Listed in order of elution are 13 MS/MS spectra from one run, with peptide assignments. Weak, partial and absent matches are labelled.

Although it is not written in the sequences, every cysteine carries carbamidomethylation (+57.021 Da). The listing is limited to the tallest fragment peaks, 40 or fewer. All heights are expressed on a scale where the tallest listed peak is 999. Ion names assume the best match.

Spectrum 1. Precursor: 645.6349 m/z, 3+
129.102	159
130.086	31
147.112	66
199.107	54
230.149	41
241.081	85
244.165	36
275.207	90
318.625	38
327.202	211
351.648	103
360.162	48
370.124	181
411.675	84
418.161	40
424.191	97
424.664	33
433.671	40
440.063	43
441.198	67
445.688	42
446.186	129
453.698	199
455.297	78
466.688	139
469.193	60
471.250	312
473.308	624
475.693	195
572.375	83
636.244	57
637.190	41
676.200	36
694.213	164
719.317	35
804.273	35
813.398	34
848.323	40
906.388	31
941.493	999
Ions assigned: none made
Proposed peptides: not identified
Observed mass: 1933.883 Da

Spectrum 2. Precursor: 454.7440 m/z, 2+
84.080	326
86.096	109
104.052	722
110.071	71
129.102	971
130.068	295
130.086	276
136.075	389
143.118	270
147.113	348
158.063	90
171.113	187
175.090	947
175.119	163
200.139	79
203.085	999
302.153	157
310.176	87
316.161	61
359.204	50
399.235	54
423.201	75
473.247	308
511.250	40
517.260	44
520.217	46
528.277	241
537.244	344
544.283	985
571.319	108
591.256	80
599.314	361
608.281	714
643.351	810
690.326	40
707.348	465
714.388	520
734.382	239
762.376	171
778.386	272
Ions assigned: 147.113 [y1 +K] | 310.176 [y2 +Y] | 399.235 [b3 +RLE] | 528.277 [b4 +E] | 599.314 [b5 +A] | 762.376 [b6 +Y] | 129.102 [y1-H2O] | 130.086 [y1-NH3] | 511.250 [b4-NH3] | 571.319 [a5] | 734.382 [a6] | 84.080 [K-NH3 immonium] | 86.096 [L/I immonium] | 136.075 [Y immonium]
Proposed peptides:
  RLEEAYK [0.80]
Observed mass: 907.473 Da
Another precursor seems to contribute: MAVANTM(ox)R (2+), giving 175.119 [y1] | 203.085 [b2] | 302.153 [b3] | 423.201 [y3] | 537.244 [y4] | 608.281 [y5] | 707.348 [y6] | 778.386 [y7]

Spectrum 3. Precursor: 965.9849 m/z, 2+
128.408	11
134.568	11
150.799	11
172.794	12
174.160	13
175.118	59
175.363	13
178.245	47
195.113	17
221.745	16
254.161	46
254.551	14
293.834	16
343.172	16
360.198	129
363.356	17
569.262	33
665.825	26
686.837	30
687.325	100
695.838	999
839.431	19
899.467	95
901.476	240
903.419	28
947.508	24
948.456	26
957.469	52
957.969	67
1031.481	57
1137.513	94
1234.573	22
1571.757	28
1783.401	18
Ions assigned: 175.118 [y1 +R] | 360.198 [y3 +AN] | 1137.513 [y9] | 569.262 [y9²⁺] | 695.838 [y11²⁺ +PR] | 1571.757 [b13] | 343.172 [y3-NH3] | 686.837 [y11-H2O²⁺] | 687.325 [y11-NH3²⁺] | 957.469 [parent-NH3²⁺] | 254.161 [internal PR] | 957.969 [parent-NH3²⁺+i]
Proposed peptides:
  LLAQDPRPHYQHDANR [0.90]
Formula: C83H127N29O25; Mass error: -0.3 ppm; Observed mass: 1929.955 Da

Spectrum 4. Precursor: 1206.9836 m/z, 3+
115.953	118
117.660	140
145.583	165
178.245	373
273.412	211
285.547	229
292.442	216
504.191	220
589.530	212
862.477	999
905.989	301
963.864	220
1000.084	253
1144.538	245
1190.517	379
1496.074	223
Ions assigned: 862.477 [y16²⁺] | 905.989 [y17²⁺ +S]
Proposed peptides:
  DGDLITDFVIFRRLFSQLIASTSIPFHGEPAR [0.30]
  LEGKIKLEASNGESVFDFWKPLLTDILIESVK [0.05]
Observed mass: 3617.929 Da

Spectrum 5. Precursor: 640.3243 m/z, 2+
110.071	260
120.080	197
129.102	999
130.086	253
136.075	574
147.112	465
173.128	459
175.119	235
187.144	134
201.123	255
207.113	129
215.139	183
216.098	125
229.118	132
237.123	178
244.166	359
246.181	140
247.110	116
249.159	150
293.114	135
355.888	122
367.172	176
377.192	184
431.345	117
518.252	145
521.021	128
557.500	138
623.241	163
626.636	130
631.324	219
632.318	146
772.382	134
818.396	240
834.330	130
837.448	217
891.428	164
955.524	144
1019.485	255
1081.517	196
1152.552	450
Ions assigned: none made
Proposed peptides: unidentified
Observed mass: 1278.634 Da

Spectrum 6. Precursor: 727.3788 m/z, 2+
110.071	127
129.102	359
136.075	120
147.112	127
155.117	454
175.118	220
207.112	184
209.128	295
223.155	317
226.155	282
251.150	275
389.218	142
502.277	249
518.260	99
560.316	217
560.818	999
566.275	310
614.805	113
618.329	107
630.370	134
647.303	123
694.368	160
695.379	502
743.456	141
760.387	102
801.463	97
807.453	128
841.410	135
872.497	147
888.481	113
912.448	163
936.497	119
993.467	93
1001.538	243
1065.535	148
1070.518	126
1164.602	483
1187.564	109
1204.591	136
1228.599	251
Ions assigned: none made
Proposed peptides: no reliable match
Observed mass: 1452.743 Da

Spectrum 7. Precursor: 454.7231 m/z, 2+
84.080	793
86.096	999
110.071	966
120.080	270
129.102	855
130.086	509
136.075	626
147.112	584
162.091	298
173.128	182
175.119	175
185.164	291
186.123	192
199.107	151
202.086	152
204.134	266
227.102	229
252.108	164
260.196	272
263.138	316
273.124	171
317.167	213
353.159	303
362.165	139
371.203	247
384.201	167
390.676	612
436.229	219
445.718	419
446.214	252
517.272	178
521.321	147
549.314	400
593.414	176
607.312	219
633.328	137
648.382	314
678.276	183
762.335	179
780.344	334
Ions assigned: none made
Proposed peptides: unidentified
Observed mass: 907.432 Da

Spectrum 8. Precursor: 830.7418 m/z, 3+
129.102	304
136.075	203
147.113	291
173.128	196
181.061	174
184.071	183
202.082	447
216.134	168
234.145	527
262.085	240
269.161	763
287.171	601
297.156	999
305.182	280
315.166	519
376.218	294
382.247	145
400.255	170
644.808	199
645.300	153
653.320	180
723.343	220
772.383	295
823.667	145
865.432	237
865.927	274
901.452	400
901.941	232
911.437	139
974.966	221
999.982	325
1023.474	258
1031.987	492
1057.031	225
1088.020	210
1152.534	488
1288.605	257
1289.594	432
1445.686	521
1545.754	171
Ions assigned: none made
Proposed peptides: none found
Observed mass: 2489.204 Da
Some peaks fit a peptide that may have been co-isolated: GGSIINM(ox)ASVVGVHGNAGQANYAASK (3+), giving 147.113 [y1] | 202.082 [b3] | 234.145 [y2] | 305.182 [y3] | 315.166 [b4] | 376.218 [y4] | 1288.605 [y13]

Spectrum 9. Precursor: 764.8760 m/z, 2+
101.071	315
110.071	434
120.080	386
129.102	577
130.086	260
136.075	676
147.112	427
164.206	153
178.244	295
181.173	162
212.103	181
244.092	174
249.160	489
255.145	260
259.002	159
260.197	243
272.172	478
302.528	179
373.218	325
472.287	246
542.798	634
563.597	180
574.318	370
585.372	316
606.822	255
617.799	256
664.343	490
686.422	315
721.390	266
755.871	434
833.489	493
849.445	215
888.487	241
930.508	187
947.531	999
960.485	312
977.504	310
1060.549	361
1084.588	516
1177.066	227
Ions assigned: none made
Proposed peptides: none found
Observed mass: 1527.737 Da

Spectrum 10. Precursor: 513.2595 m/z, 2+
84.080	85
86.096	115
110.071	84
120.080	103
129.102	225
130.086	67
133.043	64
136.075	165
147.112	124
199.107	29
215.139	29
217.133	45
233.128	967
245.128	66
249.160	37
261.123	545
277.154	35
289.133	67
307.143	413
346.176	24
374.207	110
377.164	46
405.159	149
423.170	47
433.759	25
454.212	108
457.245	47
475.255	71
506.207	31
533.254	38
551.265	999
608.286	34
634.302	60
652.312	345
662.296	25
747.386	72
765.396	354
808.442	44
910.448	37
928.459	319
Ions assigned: none made
Proposed peptides: not identified
Observed mass: 1024.504 Da

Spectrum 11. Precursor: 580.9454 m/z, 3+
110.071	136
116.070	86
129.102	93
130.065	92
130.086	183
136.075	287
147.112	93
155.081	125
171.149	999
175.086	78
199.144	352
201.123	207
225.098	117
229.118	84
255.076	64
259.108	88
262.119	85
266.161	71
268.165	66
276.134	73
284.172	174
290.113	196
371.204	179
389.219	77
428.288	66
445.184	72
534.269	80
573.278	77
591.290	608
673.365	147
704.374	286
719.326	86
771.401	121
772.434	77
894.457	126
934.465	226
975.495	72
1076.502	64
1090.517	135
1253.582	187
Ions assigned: none made
Proposed peptides: unassigned
Observed mass: 1739.814 Da

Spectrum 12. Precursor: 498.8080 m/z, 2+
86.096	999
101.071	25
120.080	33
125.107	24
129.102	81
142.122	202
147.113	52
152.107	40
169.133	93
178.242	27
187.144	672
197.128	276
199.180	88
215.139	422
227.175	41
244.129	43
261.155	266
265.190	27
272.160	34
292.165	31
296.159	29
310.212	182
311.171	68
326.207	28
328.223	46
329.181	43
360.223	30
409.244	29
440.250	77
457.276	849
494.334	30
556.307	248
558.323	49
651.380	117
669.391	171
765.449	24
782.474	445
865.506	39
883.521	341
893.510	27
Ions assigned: none made
Proposed peptides: unidentified
Observed mass: 995.601 Da

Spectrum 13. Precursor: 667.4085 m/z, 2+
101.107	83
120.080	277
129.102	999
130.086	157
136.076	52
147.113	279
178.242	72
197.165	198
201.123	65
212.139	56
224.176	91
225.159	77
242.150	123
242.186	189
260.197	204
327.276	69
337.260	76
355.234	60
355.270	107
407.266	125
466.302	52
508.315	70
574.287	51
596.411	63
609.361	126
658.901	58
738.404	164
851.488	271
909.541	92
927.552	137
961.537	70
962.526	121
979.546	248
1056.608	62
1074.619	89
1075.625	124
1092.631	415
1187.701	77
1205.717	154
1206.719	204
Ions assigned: 147.113 [y1 +K] | 260.197 [y2 +I] | 407.266 [y3 +F] | 1092.631 [y9] | 1205.717 [y10 +I] | 242.186 [b2 +KI] | 927.552 [b8] | 1074.619 [b9 +F] | 1187.701 [b10 +I] | 129.102 [y1-H2O] | 130.086 [y1-NH3] | 224.176 [b2-H2O] | 225.159 [b2-NH3] | 466.302 [b4-H2O] | 909.541 [b8-H2O] | 1056.608 [b9-H2O] | 101.107 [a1] | 658.901 [parent-NH3²⁺] | 201.123 [internal SL] | 120.080 [F immonium] | 1206.719 [y10+i]
Proposed peptides:
  KIEIKDSLFIK [0.65]
  KEIIKDSLFIK [0.10]
Observed mass: 1332.802 Da

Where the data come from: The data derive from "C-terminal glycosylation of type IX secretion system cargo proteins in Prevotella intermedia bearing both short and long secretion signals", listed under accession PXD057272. Organism: Prevotella intermedia ATCC 25611 = DSM 20706. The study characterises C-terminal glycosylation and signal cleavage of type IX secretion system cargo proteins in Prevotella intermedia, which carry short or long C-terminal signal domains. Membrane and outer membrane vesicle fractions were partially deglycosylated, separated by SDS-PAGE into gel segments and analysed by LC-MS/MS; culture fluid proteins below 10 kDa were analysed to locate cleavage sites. Sample details: strain: ATCC 25611; medium: brain-heart infusion and tryptic soy broth with hemin, vitamin K and cysteine; time: 24 h growth. Digestion: trypsin. What were the spectra measured on? Orbitrap Fusion Lumos.